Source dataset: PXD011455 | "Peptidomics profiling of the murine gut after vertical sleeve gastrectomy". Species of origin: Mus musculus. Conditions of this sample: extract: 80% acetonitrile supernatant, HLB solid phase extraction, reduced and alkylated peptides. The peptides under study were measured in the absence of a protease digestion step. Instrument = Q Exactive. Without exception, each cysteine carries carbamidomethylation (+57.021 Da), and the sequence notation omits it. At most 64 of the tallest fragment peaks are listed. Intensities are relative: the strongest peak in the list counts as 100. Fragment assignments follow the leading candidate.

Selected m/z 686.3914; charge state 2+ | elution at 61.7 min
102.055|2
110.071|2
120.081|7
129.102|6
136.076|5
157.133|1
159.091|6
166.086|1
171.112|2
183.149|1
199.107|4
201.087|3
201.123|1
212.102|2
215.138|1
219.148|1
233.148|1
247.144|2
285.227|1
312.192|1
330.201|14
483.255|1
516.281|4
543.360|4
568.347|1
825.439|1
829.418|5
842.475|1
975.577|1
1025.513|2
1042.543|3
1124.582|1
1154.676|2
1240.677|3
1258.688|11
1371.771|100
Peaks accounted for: y5 at 543.36, b2 at 201.09, b7 at 829.42, b9 at 1042.54, b11 at 1240.68, y10-NH3 at 1154.68, b9-NH3 at 1025.51, b10-NH3 at 1124.58, p at 1371.77, immonium F at 120.08
Candidate: (ac)-ASPLRFDGRVVL
Probability correct: 90%
Theoretical neutral mass: 1370.7670 Da | Mass error: +0.9 ppm | Explained intensity: 63% | Backbone bonds with an ion: 4 of 11 | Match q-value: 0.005 | Protein match: Peroxisomal multifunctional enzyme type 2 (Hsd17b4, P51660) | Taxon: Mus musculus | Order not shown by the fragments: A1-S2, P3-D7, G8-R9